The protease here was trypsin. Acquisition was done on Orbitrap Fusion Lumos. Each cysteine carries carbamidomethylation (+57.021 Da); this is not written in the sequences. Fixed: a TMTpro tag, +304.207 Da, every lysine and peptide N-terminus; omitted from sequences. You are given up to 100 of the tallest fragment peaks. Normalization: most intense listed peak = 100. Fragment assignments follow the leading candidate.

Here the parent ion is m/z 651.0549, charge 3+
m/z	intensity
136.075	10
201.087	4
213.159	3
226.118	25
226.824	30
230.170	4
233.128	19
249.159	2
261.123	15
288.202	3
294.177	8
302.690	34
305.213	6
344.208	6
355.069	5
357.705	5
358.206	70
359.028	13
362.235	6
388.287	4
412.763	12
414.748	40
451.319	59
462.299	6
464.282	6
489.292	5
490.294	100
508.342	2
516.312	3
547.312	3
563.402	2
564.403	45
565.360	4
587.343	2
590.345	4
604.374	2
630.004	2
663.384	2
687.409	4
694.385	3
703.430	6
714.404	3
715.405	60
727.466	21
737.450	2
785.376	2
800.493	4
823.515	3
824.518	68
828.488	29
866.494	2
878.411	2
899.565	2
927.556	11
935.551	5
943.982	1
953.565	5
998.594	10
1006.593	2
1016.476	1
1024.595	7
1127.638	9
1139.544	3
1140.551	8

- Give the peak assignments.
  imm(Y) at 136.08 | AE internal at 201.09 | LV internal at 213.16 | QP internal at 226.12 | PY-CO internal at 233.13 | PY internal at 261.12 | whole tag at 305.21 | b1 at 362.24 | y4(2+) at 412.76 | y1 at 451.32 | a2 at 462.30 | b2 at 490.29 | y2 at 564.40 | b3 at 587.34 | a4 at 687.41 | b4 at 715.41 | y3 at 727.47 | a5 at 800.49 | y4 at 824.52 | b5 at 828.49 | a6 at 899.57 | b6 at 927.56 | y5-H2O at 935.55 | y5 at 953.57 | b7 at 998.59 | y6-H2O at 1006.59 | y6 at 1024.60 | b8 at 1127.64

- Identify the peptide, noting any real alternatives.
  GQPQLVAEPYLK, probability 99%

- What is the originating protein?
  Tetratricopeptide repeat protein (Bd3409, Q6MHX5), residues 787 to 798.

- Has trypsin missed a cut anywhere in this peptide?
  Count: 0.